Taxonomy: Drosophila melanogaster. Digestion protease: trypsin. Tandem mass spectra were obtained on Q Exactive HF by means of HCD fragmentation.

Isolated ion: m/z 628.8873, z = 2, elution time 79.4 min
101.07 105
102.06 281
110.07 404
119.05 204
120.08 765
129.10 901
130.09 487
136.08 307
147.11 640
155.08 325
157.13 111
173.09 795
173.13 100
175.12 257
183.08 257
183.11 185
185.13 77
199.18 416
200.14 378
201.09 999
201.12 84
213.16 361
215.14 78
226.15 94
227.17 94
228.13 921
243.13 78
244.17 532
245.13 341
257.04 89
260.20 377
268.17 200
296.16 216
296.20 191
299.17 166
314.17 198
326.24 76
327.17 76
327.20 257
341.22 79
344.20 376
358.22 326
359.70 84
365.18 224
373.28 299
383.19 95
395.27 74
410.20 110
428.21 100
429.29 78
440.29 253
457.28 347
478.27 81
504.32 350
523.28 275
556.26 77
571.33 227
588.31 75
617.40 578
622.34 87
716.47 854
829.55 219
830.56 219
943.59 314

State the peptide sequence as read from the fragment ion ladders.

From precursor m/z 628.8873 and charge 2+, the neutral mass comes to 1255.760 Da.

In the y series, reading runs from the C-terminus and begins at water plus a proton (19.018):
y1 147.11: +128.09 = K
y2 260.20: +113.09 = L/I
y3 373.28: +113.08 = L/I
y4 504.32: +131.04 = M
y5 617.40: +113.08 = L/I
y6 716.47: +99.07 = V
y7 829.55: +113.08 = L/I
y8 943.59: +114.04 = N
MH+ exceeds the last y ion by 313.18, corresponding to an unresolved gap

Starting from a proton (1.007), the b series reads from the N-terminus:
b2 201.09: +200.08 = a gap, perhaps A + E
b3 314.17: +113.08 = L/I
b4 428.21: +114.04 = N

Sequence with mass gaps: [200.08 Da]LNLVLMLLK. Leu and Ile weigh the same, so both are written L.

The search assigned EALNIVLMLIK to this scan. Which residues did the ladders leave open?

- EA: calculated 200.080, observed 200.08
Its calculated mass is 1255.757 Da, and the precursor gives 1255.760.

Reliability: very strong
Peak labels:
102.06 a1
129.10 y1-H2O
130.09 y1-NH3
147.11 y1
157.13 int. AL-CO
173.09 a2
183.08 b2-H2O
185.13 int. AL
199.18 int. LI-CO
200.14 int. LN-CO
201.09 b2
213.16 int. IV
227.17 int. LI
228.13 int. LN
245.13 int. LM
260.20 y2
296.16 b3-H2O
299.17 int. ALN
314.17 b3
326.24 int. IVL
327.20 int. NIV
341.22 int. LNI
344.20 int. VLM
373.28 y3
410.20 b4-H2O
428.21 b4
440.29 int. LNIV
457.28 int. IVLM
504.32 y4
523.28 b5-H2O
617.40 y5
716.47 y6
829.55 y7
830.56 y7 13C
943.59 y8